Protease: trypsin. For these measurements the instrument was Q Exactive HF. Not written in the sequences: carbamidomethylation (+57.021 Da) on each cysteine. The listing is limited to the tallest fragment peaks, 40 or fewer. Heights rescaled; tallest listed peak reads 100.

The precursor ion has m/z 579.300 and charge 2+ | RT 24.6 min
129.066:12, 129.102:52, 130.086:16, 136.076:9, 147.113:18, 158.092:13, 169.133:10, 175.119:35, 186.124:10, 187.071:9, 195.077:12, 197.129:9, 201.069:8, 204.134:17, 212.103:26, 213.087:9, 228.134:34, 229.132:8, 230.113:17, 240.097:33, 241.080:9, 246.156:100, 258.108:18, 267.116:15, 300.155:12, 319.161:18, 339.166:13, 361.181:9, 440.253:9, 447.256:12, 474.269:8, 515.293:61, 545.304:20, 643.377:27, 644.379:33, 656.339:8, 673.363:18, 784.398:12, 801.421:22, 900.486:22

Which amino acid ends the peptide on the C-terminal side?
Arginine, written R.

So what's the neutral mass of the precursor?
1156.585 Da. Working: subtract the proton mass 1.00728 from the m/z, then multiply by 2.

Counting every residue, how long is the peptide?
It contains 10 residues.

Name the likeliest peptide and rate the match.
QEVQQALN(deam)AR (0.99)

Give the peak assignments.
246.156 [y(2)] | 175.119 [y(1)] | 228.134 [internal VQ] | 240.097 [b(2)-H2O] | 900.486 [y(8)] | 801.421 [y(7)] | 545.304 [y(5)] | 673.363 [y(6)] | 258.108 [b(2)] | 230.113 [a(2)] | 339.166 [b(3)-H2O] | 158.092 [y(1)-NH3] | 784.398 [y(7)-NH3] | 300.155 [internal ALN(deam)] | 187.071 [internal N(deam)A] | 241.080 [b(2)-NH3] | 361.181 [y(3)] | 474.269 [y(4)] | 229.132 [y(2)-NH3] | 656.339 [y(6)-NH3]

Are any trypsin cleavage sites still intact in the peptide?
No, none.

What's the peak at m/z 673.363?
What appears at m/z 673.363 is y(6), namely the last 6 residues (QALNAR), charge 1+.

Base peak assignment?
mz=246.156; ion=y(2); description=the last 2 residues (AR), charge 1+

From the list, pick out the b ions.
b2.